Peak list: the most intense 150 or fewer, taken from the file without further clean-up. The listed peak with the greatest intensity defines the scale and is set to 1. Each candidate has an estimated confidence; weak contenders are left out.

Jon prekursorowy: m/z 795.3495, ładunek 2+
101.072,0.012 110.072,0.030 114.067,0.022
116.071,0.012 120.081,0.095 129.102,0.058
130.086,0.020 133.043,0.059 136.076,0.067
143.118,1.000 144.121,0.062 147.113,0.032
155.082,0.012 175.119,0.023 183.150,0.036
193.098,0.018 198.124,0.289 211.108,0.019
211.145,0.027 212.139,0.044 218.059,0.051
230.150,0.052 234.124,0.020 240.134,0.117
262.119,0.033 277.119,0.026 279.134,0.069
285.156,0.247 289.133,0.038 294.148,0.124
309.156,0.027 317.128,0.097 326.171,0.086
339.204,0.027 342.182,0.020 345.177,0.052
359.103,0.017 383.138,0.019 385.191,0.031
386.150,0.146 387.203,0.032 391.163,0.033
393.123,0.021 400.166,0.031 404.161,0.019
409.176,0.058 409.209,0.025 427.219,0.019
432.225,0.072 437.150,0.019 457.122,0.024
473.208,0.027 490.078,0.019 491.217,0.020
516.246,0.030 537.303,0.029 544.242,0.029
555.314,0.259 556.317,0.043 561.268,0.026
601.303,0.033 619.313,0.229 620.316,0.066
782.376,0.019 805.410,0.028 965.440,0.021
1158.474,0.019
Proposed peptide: (cam)-INFEC(cam)SYPLDM(ox)K, fair, 75%; alternatively something else, speculative, 25%
Neutral mass: 1588.684 Da
Peak assignments:
immonium F 120.08
y(1)-18 129.10
y(1)-17 130.09
immonium C(cam) 133.04
immonium Y 136.08
a(1) 143.12
a(1)+i 144.12
y(1) 147.11
int. PL-28 183.15
int. PL 211.15
y(2)-64 230.15
int. NF-28 234.12
int. NF 262.12
y(2)-17 277.12
b(2) 285.16
y(2) 294.15
int. PLD 326.17
y(3)-64 345.18
y(3)-18 391.16
y(3) 409.18
b(3) 432.23
int. FEC(cam) 437.15
int. PLDM(ox) 473.21
b(4)-17 544.24
y(5)-64 555.31
y(5)-64+i 556.32
b(4) 561.27
y(5)-18 601.30
y(5) 619.31
y(5)+i 620.32
y(6) 782.38
y(7)-64 805.41
y(8)-64 965.44
y(9) 1158.47

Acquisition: The origin of the sample is Rattus norvegicus. Experimental condition: method: nanoLC-MS/MS, data-dependent acquisition, label-free. Digested with trypsin.